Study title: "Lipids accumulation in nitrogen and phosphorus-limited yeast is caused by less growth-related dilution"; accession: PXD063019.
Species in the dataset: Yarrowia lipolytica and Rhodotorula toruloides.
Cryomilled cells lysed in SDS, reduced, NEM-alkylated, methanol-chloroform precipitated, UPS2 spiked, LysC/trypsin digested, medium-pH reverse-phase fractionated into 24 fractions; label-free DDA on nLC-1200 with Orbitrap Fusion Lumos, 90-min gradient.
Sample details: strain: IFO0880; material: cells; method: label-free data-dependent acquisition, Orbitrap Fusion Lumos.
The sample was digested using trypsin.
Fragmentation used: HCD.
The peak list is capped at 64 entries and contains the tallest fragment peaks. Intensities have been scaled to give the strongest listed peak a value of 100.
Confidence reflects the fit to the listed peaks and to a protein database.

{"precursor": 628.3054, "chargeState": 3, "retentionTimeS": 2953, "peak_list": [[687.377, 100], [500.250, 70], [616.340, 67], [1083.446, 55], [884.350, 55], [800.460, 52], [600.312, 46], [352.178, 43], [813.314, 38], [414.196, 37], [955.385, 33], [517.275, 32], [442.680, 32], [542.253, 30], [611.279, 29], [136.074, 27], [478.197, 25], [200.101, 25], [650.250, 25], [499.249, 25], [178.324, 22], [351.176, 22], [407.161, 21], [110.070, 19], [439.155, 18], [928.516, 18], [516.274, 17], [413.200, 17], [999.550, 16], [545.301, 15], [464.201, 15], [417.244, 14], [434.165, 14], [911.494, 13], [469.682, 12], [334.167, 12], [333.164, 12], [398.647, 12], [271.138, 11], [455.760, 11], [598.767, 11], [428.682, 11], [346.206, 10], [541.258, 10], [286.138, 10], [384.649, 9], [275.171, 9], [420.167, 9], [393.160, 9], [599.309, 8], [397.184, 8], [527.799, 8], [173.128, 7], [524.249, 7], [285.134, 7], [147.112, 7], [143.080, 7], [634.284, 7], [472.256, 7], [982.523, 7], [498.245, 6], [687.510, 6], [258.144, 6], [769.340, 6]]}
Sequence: DAHDPNYAAQLAAQAAQK
Estimated confidence: 0.99
Other contenders: -
PTMs: none; Theoretical neutral mass: 1881.8969 Da; Error: -1.4 ppm; Backbone bonds with an ion: 13 of 17
Fragment annotation:
imm H 110.070
imm Y 136.074
internal AA 143.080
y1 147.112
internal AQ 200.101
y2-17 258.144
internal AAQ 271.138
y2 275.171
y3 346.206
b7-17^2+ 398.647
b7^2+ 407.161
y4 417.244
b8-17^2+ 434.165
b4 439.155
b8^2+ 442.680
b9-17^2+ 469.682
b9^2+ 478.197
y5 545.301
b11^2+ 598.767
y6-17 599.309
y6 616.340
b12^2+ 634.284
b6 650.250
y7 687.377
y8 800.460
b7 813.314
b8 884.350
y9-17 911.494
y9 928.516
b9 955.385
y10-17 982.523
y10 999.550
b10 1083.446